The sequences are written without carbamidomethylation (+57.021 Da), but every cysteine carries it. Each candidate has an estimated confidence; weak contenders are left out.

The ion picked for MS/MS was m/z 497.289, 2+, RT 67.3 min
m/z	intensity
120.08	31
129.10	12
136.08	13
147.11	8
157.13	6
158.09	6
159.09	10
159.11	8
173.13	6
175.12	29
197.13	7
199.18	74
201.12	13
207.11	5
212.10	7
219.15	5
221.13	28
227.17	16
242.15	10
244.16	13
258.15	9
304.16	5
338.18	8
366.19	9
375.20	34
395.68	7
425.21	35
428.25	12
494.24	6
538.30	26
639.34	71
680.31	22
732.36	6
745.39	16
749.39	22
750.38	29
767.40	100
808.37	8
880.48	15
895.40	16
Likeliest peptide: LLQTLSYR (confidence 99%)
Modifications: none
Molecular formula: C45H76N12O13
Calculated mass: 992.5655 Da
Bond coverage: 7 of 7
From protein: Low-density lipoprotein receptor-related protein 3 (LRP3, O75074)
Residues: 321-328
Organism: Homo sapiens
Precursor neutral mass: 992.563 Da
Fragment assignments: 175.12 is y1+, 338.18 is y2+, 425.21 is y3+, 538.30 is y4+, 639.34 is y5+, 767.40 is y6+, 880.48 is y7+, 227.17 is b2+, 158.09 is y1-NH3+, 749.39 is y6-H2O+, 750.38 is y6-NH3+, 375.20 is y6-H2O++, 199.18 is a2+, 173.13 is internal LS-CO, 201.12 is internal LS, 242.15 is internal LQ, 136.08 is immonium Y

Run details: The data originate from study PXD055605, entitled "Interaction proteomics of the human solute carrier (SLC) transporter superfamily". Sample source (organism): Homo sapiens. Recorded for this sample: strain: HEK 293 Jump In T-REx; material: cells; genotype: overexpression of strep-HA-tagged SLC15A3; treatment: doxycycline induction; dose: 1 µg/mL doxycycline; time: 24 h induction; medium: high-glucose DMEM with 10% FBS; extract: StrepTactin affinity purification. Proteolysis was carried out with trypsin. Which instrument and fragmentation? Q Exactive and HCD.